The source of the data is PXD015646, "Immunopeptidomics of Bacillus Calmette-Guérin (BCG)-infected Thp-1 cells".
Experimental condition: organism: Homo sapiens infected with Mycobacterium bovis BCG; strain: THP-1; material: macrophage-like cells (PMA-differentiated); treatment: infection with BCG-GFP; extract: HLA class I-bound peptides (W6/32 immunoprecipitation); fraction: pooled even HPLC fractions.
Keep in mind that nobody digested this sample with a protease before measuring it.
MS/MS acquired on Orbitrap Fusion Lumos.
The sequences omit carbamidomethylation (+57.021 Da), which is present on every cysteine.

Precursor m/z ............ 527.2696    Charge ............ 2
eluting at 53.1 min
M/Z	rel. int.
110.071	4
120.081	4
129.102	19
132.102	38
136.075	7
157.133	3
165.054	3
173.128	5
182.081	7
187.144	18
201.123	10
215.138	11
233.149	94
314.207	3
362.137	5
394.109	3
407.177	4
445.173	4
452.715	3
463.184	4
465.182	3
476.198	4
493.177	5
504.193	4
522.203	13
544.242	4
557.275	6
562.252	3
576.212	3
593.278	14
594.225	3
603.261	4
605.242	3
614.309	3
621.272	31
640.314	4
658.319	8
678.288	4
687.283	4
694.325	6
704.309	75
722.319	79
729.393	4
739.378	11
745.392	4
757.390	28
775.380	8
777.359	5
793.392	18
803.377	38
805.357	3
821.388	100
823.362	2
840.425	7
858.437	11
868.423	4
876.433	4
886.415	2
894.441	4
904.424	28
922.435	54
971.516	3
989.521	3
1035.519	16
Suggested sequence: KMM[+15.9949]DVTVTI, probability 0.55 / KM[+15.9949]MDVTVTI, probability 0.45
Too few site-determining ions to place the modification firmly.
Assignments (top candidate):
  821.388 b7
  233.149 y2
  722.319 b6
  704.309 b6-H2O
  922.435 b8
  132.102 y1
  803.377 b7-H2O
  621.272 b5
  757.390 b7-CH4SO
  904.424 b8-H2O
  793.392 a7
  593.278 a5
  522.203 b4
  215.138 y2-H2O
  858.437 b8-CH4SO
  201.123 VT internal
  658.319 b6-CH4SO
  694.325 a6
  557.275 b5-CH4SO
  173.128 VT-CO internal
  362.137 M[+15.9949]DV internal
  493.177 MM[+15.9949]DV internal
  603.261 b5-H2O
  894.441 a8
  504.193 b4-H2O
  463.184 M[+15.9949]DVT internal
  407.177 b3
  452.715 b8-H2O++
  394.109 MM[+15.9949]D internal
  314.207 y3-H2O